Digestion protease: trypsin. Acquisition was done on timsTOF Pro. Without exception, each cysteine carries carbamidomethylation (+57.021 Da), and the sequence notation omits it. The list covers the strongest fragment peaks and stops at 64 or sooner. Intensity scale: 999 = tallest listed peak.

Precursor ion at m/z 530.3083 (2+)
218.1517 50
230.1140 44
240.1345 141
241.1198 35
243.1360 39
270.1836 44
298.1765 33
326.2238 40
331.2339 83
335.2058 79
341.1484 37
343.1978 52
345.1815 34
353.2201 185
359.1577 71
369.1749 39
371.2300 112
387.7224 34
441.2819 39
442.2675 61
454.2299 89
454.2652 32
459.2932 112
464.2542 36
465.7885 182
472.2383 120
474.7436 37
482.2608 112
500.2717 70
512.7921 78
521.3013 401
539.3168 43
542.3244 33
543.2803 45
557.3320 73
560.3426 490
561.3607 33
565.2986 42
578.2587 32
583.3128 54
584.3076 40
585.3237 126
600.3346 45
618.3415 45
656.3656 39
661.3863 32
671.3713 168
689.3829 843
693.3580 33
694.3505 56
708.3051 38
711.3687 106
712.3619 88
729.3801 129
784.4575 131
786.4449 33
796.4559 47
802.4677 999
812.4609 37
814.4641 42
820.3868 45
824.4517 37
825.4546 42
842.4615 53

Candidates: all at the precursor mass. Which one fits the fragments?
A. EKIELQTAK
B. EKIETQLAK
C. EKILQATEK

Choice B (EKIETQLAK). Ion matches (b and y): 8 for A, 11 for B and 5 for C.

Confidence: 90%
Alternative assignments: EKLETQLAK [10%]
Fragment annotation (best match):
ion	m/z
y7	802.4677
y6	689.3829
y5	560.3426
prec-H2O++	521.3013
b3-H2O	353.2201
y8++	465.7885
y6-H2O	671.3713
b2-H2O	240.1345
y7-H2O	784.4575
b6	729.3801
int IETQ	472.2383
y4	459.2932
b4-H2O	482.2608
b3	371.2300
b6-H2O	711.3687
y3	331.2339
int ETQ	359.1577
b4	500.2717
y4-NH3	442.2675
b5-H2O	583.3128
b7	842.4615
int TQL	343.1978
y2	218.1517
int TQ	230.1140
a7	814.4641
int IE	243.1360
y4-H2O	441.2819
b7-H2O	824.4517
int ETQ-H2O	341.1484
b2-NH3	241.1198
y5-H2O	542.3244